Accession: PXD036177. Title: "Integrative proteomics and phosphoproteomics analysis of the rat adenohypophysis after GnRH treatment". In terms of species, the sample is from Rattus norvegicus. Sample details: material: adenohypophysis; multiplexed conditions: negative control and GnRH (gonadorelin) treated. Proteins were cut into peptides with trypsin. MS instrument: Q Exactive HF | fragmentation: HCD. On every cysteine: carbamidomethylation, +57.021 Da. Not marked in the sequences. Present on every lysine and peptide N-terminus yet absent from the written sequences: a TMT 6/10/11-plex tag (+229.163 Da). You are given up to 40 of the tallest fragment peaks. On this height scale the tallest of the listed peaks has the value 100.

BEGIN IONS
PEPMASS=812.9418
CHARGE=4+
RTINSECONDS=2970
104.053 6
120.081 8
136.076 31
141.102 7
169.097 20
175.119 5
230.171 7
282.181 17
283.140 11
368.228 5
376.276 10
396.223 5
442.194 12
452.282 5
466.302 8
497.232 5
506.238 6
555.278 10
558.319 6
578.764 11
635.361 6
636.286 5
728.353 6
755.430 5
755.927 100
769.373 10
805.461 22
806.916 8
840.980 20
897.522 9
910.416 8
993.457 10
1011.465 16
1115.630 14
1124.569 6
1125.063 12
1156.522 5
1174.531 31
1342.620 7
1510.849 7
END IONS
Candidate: YELCDTYPALLAVPANIPDEELKR
P(correct): 99%
Chemical formula: C141[13C]8H236N32[15N]2O44S
Calculated monoisotopic mass: 3247.7204 Da
Intensity explained: 75%
Backbone bonds with an ion: 12 of 23
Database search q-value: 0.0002
Protein match: Phosphatidylinositol-3,5-bisphosphate 3-phosphatase MTMR2 (Mtmr2, A6JN73)
Protein's organism: Rattus norvegicus
Precursor neutral mass: 3247.738 Da
Peak labels: y1 at 175.119; y5^2 at 452.282; y7 at 1115.630; y7^2 at 558.319; y11 at 1510.849; y11^2 at 755.927; y12^2 at 805.461; y13^2 at 840.980; y14^2 at 897.522; b3 at 635.361; b5 at 910.416; b6 at 1011.465; b7 at 1174.531; b9 at 1342.620; b6-H2O at 993.457; b7-H2O at 1156.522; int. PA-CO at 141.102; int. PA at 169.097; int. PAL at 282.181; int. PAN at 283.140; int. PANI at 396.223; int. PALLA at 466.302; imm. Y at 136.076; whole tag at 230.171